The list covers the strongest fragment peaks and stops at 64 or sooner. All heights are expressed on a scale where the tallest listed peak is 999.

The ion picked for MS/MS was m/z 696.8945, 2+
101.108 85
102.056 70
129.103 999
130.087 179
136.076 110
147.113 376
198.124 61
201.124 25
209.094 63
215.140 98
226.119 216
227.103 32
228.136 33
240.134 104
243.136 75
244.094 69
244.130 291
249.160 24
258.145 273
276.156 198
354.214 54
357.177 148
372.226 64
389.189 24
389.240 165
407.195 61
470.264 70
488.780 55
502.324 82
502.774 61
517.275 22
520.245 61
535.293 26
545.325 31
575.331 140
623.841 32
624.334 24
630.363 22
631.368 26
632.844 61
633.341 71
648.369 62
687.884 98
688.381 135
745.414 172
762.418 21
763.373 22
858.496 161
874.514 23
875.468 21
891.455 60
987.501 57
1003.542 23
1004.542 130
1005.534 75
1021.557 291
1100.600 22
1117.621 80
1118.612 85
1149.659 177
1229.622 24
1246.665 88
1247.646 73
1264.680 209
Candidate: KDKYINELLEK
Posterior probability: 99%
Mods: none
Molecular formula: C63H105N15O20
Bonds covered: 10 of 10
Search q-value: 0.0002
Order not fixed by the main ion series: none
Explained peaks: y1-H2O = 129.103; y1 = 147.113; b2 = 244.130; y8 = 1021.557; y2-H2O = 258.145; b2-H2O = 226.119; y10 = 1264.680; y2 = 276.156; y1-NH3 = 130.087; y9 = 1149.659; y6 = 745.414; y3 = 389.240; y7 = 858.496; internal INE = 357.177; y9++ = 575.331; prec-NH3++ = 688.381; b8 = 1004.542; imm. Y = 136.076; prec-H2O++ = 687.884; internal EL-CO = 215.140; b10 = 1246.665; a1 = 101.108; y4 = 502.324; b9 = 1117.621; internal EL = 243.136; y10-NH3 = 1247.646; y10++ isotope = 633.341; imm. E = 102.056; internal INEL = 470.264; internal NE = 244.094; b3 = 372.226; b5 = 648.369; internal YINE = 520.245; y10++ = 632.844; b8++ = 502.774; internal DKY = 407.195; b7 = 891.455; b3-H2O = 354.214; internal IN = 228.136; b2-NH3 = 227.103; b10++ = 623.841; b4 = 535.293; y5 = 631.368; y10-NH3++ = 624.334; y8-H2O = 1003.542; b9-NH3 = 1100.600; b5-H2O = 630.363; b4-H2O = 517.275; b6 = 762.418

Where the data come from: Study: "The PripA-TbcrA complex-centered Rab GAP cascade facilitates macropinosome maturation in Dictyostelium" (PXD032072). Sample organism: Dictyostelium discoideum. The digesting enzyme was trypsin. Instrument used: Q Exactive. Fragmentation used: HCD.